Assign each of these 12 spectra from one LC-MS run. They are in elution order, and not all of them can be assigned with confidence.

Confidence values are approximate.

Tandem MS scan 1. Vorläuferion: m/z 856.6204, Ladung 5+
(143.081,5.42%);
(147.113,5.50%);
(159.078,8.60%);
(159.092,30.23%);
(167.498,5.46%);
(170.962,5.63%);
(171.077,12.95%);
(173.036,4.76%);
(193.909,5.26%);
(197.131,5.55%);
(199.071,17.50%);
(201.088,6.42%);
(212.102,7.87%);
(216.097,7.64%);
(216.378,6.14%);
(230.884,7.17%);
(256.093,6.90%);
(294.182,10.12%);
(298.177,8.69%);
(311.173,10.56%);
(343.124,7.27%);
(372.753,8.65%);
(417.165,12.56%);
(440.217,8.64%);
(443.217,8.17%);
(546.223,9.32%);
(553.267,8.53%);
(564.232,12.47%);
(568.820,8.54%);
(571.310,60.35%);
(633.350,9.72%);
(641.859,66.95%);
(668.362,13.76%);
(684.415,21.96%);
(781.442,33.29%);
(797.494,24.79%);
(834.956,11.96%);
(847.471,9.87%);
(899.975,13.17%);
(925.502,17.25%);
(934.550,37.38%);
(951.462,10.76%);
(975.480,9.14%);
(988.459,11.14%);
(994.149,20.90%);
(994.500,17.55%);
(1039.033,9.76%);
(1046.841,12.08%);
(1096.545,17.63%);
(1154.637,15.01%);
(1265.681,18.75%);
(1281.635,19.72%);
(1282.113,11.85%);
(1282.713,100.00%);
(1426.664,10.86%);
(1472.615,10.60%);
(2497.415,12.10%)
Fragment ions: 147.113 is y1, 159.092 is W immonium, 201.088 is internal AE, 212.102 is internal PN, 216.097 is internal SAG, 298.177 is internal PLS, 311.173 is b3-H2O, 571.310 is b5, 633.350 is y11-NH3 2+, 641.859 is y11 2+, 668.362 is b6, 684.415 is y6, 781.442 is b7, 797.494 is y7, 834.956 is y14 2+, 925.502 is b9, 934.550 is y8, 1265.681 is y11-NH3, 1281.635 is y22 2+, 1282.713 is y11
Putative peptide: KAEIEPLSGSESAGATSTGADKDYDESWIPNHHINRPVAK via the M+1 peak (prob. 0.90)

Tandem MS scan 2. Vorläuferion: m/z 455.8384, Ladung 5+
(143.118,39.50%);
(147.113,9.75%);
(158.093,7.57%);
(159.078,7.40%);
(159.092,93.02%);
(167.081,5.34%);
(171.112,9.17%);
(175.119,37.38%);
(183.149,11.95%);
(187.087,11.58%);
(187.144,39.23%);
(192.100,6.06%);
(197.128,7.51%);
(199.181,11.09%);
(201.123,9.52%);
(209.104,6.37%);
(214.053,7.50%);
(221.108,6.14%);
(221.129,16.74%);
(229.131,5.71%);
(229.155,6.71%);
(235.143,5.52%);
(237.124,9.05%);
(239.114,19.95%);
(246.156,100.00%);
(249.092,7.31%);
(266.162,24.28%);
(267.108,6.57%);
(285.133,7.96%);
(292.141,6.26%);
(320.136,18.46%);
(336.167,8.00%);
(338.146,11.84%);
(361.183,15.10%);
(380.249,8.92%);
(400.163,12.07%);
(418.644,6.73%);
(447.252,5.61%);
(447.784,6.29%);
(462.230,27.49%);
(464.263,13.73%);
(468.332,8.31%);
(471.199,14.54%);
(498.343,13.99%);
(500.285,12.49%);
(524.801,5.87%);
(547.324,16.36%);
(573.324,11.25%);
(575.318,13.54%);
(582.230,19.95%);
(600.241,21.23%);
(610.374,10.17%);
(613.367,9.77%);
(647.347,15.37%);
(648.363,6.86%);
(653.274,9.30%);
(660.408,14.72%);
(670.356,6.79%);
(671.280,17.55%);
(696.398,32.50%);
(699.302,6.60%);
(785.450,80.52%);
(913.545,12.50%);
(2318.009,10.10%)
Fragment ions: 143.118 is a2, 158.093 is y1-NH3, 159.092 is W immonium, 171.112 is b2, 175.119 is y1, 209.104 is internal AH, 229.131 is y2-NH3, 239.114 is internal TH, 246.156 is y2, 266.162 is internal HK, 285.133 is internal HF, 320.136 is internal EAH-H2O, 336.167 is internal PTH, 338.146 is internal EAH, 361.183 is y3, 400.163 is internal HFD, 462.230 is y4, 464.263 is internal PTHK, 471.199 is internal AHFD, 575.318 is y5, 785.450 is y7, 913.545 is y8
Putative peptide: AVEAHFDAWPTHKPIITDAR (prob. 0.90)

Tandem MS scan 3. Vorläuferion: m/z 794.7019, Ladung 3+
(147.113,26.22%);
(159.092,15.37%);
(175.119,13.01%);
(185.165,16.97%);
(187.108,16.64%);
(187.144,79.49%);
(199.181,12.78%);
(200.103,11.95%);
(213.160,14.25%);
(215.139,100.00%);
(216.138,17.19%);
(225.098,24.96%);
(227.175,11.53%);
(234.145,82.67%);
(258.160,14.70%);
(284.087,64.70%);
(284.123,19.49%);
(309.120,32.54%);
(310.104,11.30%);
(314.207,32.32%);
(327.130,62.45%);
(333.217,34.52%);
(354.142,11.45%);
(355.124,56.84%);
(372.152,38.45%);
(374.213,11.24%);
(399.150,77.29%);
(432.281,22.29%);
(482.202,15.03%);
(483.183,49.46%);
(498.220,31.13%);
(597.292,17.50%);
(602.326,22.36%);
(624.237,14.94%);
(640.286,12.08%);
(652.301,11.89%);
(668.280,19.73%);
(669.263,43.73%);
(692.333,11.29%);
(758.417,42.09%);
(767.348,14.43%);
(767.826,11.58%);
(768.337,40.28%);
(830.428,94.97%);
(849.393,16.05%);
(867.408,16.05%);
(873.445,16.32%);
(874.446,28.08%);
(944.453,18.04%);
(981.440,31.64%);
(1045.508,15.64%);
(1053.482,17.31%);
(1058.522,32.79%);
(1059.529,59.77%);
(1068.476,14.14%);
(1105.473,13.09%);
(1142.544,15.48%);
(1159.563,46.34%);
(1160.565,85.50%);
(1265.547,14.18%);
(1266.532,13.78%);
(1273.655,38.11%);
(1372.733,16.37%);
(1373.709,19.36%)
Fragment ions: 147.113 is y1, 159.092 is W immonium, 187.108 is internal VS, 200.103 is internal AQ, 216.138 is y2-H2O, 225.098 is internal SH, 234.145 is y2, 284.087 is b3-NH3, 284.123 is internal PGE, 333.217 is y3, 354.142 is b4-H2O, 355.124 is b4-NH3, 372.152 is b4, 399.150 is internal PGED, 432.281 is y4, 482.202 is b5-H2O, 483.183 is b5-NH3, 498.220 is internal PGEDV, 597.292 is internal PGEDVV, 668.280 is b6-H2O, 669.263 is b6-NH3, 692.333 is y13 2+, 767.348 is b7-H2O, 767.826 is b14-H2O 2+, 768.337 is b7-NH3, 830.428 is y8, 867.408 is b8-NH3, 944.453 is y9, 981.440 is b9-H2O, 1045.508 is y10, 1068.476 is b10-H2O, 1142.544 is y11-NH3, 1159.563 is y11
Putative peptide: QN(+0.98)GAQWVVDSHNTNPGEDVVSK (prob. 0.90)

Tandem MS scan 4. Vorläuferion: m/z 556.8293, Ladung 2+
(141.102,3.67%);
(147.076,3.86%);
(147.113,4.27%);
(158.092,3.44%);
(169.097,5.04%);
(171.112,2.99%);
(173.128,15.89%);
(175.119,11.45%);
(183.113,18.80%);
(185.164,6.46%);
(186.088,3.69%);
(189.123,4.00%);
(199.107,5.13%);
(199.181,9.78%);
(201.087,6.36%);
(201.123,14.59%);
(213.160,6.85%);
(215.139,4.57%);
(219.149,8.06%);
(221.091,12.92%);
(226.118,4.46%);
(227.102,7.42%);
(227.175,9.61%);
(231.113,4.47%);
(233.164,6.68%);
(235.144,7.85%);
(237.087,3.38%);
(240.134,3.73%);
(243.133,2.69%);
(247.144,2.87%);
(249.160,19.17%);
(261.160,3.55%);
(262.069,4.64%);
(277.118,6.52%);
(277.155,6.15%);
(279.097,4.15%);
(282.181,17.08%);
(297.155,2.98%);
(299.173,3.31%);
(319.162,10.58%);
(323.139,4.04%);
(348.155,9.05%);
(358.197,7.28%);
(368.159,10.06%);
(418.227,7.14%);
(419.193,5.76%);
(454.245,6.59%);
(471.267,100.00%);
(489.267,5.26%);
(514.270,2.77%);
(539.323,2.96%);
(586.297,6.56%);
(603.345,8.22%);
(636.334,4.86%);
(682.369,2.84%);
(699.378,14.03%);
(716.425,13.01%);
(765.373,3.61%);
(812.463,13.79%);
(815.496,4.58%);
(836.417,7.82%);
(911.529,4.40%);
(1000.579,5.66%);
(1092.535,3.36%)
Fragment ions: 141.102 is internal PA-CO, 158.092 is y1-NH3, 169.097 is internal PA, 173.128 is a2, 175.119 is y1, 183.113 is b2-H2O, 185.164 is internal VL-CO, 199.181 is internal LL-CO, 201.123 is b2, 213.160 is internal VL, 226.118 is internal PAG, 227.175 is internal LL, 282.181 is b3-H2O, 297.155 is internal PAGA, 454.245 is y5-NH3, 471.267 is y5, 586.297 is y6, 699.378 is y7, 812.463 is y8, 911.529 is y9
Putative peptide: VTVLLDPAGAR via the M+1 peak (prob. 0.99)

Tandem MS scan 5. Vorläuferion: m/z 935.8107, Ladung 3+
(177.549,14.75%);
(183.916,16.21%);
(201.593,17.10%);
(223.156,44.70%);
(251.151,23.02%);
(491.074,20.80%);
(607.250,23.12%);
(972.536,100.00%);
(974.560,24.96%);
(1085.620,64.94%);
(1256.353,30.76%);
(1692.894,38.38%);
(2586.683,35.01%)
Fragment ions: 223.156 is a2, 251.151 is b2, 607.250 is internal PEDQH, 972.536 is y9, 1085.620 is y10
Putative peptide: HINQTNQYLPEDQHISVSLINSPR via the M+2 peak (prob. 0.60)

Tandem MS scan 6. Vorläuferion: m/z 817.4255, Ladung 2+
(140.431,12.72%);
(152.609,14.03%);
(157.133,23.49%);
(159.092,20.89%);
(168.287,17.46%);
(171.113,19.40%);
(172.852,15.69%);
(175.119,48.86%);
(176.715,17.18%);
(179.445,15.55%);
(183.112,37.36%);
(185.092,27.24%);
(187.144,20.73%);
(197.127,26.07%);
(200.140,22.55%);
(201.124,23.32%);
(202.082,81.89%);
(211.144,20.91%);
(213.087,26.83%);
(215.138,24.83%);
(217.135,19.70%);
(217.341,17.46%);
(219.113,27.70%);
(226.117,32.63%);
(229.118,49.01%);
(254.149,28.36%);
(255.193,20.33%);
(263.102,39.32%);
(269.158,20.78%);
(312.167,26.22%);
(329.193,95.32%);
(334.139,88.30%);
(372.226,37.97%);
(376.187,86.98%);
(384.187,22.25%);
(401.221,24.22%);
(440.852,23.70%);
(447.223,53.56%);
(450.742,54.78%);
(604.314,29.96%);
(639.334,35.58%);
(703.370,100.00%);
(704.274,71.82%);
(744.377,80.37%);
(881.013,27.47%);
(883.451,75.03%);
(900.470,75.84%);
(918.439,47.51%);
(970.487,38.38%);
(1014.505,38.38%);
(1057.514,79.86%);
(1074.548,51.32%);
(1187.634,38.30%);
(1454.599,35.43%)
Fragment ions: 175.119 is y1, 185.092 is internal SP, 201.124 is a2, 219.113 is internal FA, 229.118 is b2, 263.102 is internal DF, 312.167 is y3-NH3, 329.193 is y3, 334.139 is internal DFA, 376.187 is b3, 447.223 is b4, 450.742 is y9 2+, 639.334 is y7-NH3, 703.370 is y14 2+, 883.451 is y9-NH3, 900.470 is y9, 970.487 is y10-NH3, 1057.514 is y11-NH3, 1074.548 is y11, 1187.634 is y12
Putative peptide: IDFALSSPFGGGRPGR (prob. 0.90)

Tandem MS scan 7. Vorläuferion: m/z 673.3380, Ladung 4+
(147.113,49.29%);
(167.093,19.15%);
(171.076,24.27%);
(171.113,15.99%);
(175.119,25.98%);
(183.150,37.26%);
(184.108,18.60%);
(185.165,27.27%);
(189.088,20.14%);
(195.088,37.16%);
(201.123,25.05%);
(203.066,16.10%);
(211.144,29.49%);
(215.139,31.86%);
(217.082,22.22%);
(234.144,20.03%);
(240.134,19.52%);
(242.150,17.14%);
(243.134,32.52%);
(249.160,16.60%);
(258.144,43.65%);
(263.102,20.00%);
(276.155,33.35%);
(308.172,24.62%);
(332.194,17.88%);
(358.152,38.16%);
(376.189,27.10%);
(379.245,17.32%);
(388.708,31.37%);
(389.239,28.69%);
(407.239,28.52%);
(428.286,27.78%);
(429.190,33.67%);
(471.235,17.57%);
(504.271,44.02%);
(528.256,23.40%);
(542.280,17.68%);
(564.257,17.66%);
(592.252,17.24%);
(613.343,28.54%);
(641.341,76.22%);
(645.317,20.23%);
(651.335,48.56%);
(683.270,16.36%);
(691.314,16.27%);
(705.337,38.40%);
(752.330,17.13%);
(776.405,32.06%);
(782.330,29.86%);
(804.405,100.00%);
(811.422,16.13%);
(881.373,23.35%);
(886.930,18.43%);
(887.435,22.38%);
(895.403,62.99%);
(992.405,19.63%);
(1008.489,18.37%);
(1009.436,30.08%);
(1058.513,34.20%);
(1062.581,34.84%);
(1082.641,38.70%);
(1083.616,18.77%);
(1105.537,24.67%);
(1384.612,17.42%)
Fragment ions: 147.113 is y1, 185.165 is a2, 242.150 is internal IGA, 258.144 is y2-H2O, 276.155 is y2, 308.172 is internal IGH, 358.152 is internal GHY, 376.189 is internal IFD, 379.245 is a4, 389.239 is y3, 407.239 is b4, 429.190 is internal GHYA, 471.235 is internal IGHY, 504.271 is y4, 613.343 is a6, 641.341 is b6, 651.335 is y5, 776.405 is a7, 804.405 is b7, 886.930 is y16 2+, 887.435 is y16 2+ M+1, 1062.581 is y9
Putative peptide: VIGHYAYIGAESDNHGLQIFDLEK via the M+1 peak (prob. 0.90)

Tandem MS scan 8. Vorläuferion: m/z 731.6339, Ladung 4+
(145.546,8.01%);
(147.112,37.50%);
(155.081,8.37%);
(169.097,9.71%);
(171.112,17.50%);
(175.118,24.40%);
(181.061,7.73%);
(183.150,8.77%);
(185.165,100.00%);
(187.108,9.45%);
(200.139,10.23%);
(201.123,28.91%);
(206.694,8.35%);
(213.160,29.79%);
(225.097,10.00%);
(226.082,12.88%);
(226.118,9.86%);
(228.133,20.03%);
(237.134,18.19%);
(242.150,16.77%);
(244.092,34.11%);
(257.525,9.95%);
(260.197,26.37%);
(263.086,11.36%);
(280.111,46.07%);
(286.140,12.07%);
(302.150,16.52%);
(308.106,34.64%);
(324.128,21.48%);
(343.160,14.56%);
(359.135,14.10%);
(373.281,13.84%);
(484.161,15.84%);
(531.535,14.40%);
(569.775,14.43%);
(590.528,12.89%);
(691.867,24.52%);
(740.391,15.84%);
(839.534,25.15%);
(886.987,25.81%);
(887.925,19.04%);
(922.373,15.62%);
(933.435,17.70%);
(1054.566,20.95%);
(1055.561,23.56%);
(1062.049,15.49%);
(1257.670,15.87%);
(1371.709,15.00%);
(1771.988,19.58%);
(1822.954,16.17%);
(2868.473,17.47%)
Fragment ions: 147.112 is y1, 185.165 is a2, 213.160 is b2, 228.133 is internal VGA, 242.150 is internal LGA, 260.197 is y2, 324.128 is internal ADH, 343.160 is internal VQD, 373.281 is y3, 484.161 is internal C(+57.02)ADH, 839.534 is y8
Putative peptide: IVQDIC(+57.02)ADHVGAAESFVRDPQLGALLK via the M+1 peak (prob. 0.90)

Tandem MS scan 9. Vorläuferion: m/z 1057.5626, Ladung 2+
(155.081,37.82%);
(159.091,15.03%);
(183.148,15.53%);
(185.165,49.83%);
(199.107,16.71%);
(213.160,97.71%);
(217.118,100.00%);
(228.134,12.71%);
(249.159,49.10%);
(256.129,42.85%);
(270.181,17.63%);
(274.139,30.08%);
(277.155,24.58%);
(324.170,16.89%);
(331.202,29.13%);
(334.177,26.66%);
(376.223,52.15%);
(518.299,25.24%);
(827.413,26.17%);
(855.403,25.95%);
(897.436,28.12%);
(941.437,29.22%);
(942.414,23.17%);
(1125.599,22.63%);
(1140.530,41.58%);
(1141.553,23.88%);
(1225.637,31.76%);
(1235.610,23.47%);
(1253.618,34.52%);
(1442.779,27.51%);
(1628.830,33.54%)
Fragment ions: 155.081 is internal GP, 185.165 is a2, 199.107 is y2-H2O, 213.160 is b2, 217.118 is y2, 249.159 is internal LY-CO, 256.129 is y3-H2O, 270.181 is internal IVG, 274.139 is y3, 277.155 is internal LY, 334.177 is internal YLG, 376.223 is b3, 1628.830 is b17
Putative peptide: VLYLGAASGTSVSHVADIVGPT (prob. 0.90)

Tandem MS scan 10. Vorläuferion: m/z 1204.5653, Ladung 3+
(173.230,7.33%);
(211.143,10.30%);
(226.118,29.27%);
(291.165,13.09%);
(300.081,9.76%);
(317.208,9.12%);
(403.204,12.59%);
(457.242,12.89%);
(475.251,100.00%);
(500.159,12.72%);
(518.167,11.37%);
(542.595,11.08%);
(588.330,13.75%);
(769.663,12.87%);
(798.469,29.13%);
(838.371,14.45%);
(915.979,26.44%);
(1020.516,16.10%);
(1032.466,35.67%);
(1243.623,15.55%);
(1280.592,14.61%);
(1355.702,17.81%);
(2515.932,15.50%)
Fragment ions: 211.143 is internal LP, 226.118 is internal PQ, 291.165 is y3, 403.204 is internal PPHA, 457.242 is y5-H2O, 475.251 is y5, 500.159 is b5-H2O, 518.167 is b5, 588.330 is y6, 798.469 is y8
Putative peptide: EASDDPQYGQTAEEFLPPHALDDSAQPLLPSSGK via the M+1 peak (prob. 0.60)

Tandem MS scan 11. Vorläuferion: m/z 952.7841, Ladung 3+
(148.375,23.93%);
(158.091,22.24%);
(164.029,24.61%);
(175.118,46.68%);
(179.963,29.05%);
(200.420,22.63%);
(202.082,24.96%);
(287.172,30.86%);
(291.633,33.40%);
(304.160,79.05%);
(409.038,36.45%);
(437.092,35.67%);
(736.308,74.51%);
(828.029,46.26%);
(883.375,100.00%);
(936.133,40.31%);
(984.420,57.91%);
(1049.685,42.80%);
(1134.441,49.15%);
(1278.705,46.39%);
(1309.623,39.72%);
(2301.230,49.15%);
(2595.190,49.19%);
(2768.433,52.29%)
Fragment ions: 158.091 is y1-NH3, 175.118 is y1, 202.082 is internal SGG, 304.160 is y2, 736.308 is y6, 883.375 is y7, 984.420 is y8
Putative peptide: SLQWTLDNDISGGILEQTFSTEDER via the M+2 peak (prob. 0.55)

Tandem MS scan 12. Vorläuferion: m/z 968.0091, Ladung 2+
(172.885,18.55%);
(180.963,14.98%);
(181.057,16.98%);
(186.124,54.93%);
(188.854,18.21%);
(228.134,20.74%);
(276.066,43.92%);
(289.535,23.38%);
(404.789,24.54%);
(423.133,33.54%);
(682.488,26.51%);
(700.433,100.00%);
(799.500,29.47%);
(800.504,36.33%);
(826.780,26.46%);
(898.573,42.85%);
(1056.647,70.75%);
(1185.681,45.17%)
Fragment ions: 186.124 is a2, 276.066 is internal C(+57.02)D, 423.133 is internal C(+57.02)DF, 700.433 is y6, 799.500 is y7, 800.504 is y7 M+1, 898.573 is y8, 1056.647 is y10, 1185.681 is y11
Putative peptide: NVC(+57.02)DFLESAVVPLITTR via the M+1 peak (prob. 0.90)

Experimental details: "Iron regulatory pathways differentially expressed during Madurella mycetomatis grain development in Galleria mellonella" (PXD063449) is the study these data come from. Sampled organism(s): Madurella mycetomatis. Sample details: strain: MM55; material: mycelia; treatment: iron limitation; time: 7 days; medium: iron-deplete yeast nitrogen base with glucose and glutamine, pH 6.5; extract: SDS lysate, FASP tryptic digest. The peptides come from proteins digested with trypsin. Note that the data were acquired on Q Exactive with HCD fragmentation.